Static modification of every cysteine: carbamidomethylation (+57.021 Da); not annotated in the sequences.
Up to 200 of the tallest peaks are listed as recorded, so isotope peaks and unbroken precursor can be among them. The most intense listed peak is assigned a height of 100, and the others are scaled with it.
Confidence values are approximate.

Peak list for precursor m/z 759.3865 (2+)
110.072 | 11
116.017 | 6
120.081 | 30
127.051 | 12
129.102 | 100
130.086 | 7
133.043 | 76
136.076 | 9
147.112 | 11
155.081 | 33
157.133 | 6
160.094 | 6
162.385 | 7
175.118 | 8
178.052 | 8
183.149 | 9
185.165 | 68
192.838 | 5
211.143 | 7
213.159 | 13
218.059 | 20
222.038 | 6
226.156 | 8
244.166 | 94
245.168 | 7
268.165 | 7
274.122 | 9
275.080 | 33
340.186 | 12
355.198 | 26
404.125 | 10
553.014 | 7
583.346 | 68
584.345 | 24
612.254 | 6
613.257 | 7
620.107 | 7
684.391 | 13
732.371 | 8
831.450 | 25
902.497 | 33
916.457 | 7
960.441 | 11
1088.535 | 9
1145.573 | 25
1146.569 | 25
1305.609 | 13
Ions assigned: y1 (147.112), y2 (244.166), y5 (583.346), y6 (684.391), y7 (831.450), y8 (902.497), y12 (1305.609), b2 (213.159), b11 (1145.573), y1-H2O (129.102), y1-NH3 (130.086), y2-H2O (226.156), y3-H2O (355.198), a2 (185.165), int. PI-CO (183.149), int. PI (211.143), int. CG (218.059), int. LC (274.122), int. CGG (275.080), int. PIE (340.186), int. CGGE (404.125), F immonium (120.081), C(cam) immonium (133.043), y2 iso1 (245.168), y5 iso1 (584.345), b11 iso1 (1146.569)
Suggested sequence: VLCGGEAFTPIEPK (high)
Theoretical neutral mass: 1516.7596 Da
Error: -0.7 ppm
Bonds covered: 8 of 13
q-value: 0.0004
Protein: 4-trimethylaminobutyraldehyde dehydrogenase (A9A1A, B5X2H6)
Position in protein: 363-376
Protein's organism: Salmo salar
Stretches of unproven order: V1-L2, C3-E6, P10-I11

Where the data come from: Sample species: Salmo salar. Conditions of this sample: material: skin mucus; time: 7 weeks of feeding. Digestion enzyme: trypsin. MS/MS on Q Exactive, fragmentation by HCD.